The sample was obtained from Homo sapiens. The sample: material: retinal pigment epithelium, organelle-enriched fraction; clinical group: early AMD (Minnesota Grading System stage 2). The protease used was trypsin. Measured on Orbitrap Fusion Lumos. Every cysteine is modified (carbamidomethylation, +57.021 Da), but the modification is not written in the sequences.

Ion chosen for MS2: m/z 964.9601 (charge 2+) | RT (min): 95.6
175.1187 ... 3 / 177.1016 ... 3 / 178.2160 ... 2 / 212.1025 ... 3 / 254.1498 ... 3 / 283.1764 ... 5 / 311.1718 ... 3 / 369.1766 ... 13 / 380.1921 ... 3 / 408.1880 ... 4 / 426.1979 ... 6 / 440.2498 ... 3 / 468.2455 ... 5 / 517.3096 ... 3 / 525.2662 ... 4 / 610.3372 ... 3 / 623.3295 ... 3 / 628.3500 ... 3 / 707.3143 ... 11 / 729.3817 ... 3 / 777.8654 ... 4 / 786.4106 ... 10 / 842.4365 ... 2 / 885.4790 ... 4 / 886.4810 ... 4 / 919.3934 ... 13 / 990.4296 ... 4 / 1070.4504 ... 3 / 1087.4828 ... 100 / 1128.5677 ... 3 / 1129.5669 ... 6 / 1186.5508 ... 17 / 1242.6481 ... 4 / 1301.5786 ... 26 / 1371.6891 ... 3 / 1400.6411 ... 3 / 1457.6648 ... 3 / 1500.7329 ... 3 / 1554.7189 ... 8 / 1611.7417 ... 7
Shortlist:
  GFIGPGVDVPAPDMNTGER: 0.99
Chemical formula: C83H129N23O28S
Calculated mass: 1927.9098 Da
Error: -2.2 ppm
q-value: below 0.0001
Taxon: Homo sapiens
Residues whose order the peaks leave open: G1-I3, P12-D13, M14-E18
Explained peaks: 175.1187 y1, 177.1016 a2, 212.1025 int. GPG, 254.1498 int. PGV, 311.1718 int. GPGV, 369.1766 int. PGVD, 468.2455 int. PGVDV, 610.3372 b7-H2O, 628.3500 b7, 707.3143 y6, 777.8654 y15++, 842.4365 b9, 919.3934 y8, 990.4296 y9, 1070.4504 y10-NH3, 1087.4828 y10, 1186.5508 y11, 1301.5786 y12, 1400.6411 y13, 1457.6648 y14, 1554.7189 y15, 1611.7417 y16